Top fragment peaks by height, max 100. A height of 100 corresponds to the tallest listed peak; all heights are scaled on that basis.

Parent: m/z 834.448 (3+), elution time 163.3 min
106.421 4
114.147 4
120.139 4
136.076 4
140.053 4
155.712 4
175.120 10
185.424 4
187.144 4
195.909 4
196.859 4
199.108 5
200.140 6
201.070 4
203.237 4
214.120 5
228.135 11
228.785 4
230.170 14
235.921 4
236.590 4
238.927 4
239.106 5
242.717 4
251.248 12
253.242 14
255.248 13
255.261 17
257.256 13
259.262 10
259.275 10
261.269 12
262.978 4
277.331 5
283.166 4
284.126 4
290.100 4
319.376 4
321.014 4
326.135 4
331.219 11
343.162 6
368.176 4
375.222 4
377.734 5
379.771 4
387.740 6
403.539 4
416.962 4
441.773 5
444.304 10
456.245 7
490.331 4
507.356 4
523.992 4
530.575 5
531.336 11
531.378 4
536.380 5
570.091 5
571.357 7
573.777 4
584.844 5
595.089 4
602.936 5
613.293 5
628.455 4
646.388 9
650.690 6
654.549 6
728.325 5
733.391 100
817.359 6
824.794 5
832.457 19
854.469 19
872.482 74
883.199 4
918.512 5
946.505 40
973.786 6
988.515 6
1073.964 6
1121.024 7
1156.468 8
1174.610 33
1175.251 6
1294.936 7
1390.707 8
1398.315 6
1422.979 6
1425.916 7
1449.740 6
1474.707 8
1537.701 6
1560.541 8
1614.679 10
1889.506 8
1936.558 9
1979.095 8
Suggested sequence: [TMT6plex]-TISSDVNLDILNDPEGTVTLR, 0.99
PTMs: a TMT 6/10/11-plex tag on the N-terminus
Formula: C104[13C]4H182N27[15N]O39
Matched intensity: 44%
Bond coverage: 10 of 20
Precursor neutral mass: 2500.322 Da
Order not fixed by the main ion series: S4-D5, L8-D9, I10-D13, P14-E15, G16-L20
Peak labels: {"175.120": "y1", "230.170": "whole tag", "284.126": "int. PEG", "290.100": "int. SSD", "331.219": "b1", "343.162": "int. NLD", "444.304": "b2", "456.245": "int. NLDI", "531.336": "b3", "571.357": "y5-H2O", "646.388": "y6", "733.391": "b5", "832.457": "b6", "854.469": "y8-H2O", "872.482": "y8", "918.512": "a7", "946.505": "b7", "1174.610": "b9"}

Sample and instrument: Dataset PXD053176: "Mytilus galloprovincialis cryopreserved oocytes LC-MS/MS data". This one is from Mytilus galloprovincialis. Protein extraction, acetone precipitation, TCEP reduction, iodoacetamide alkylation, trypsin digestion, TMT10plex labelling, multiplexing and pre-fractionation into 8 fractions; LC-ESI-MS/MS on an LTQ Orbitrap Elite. The digesting enzyme was trypsin. Instrument: LTQ Orbitrap Elite.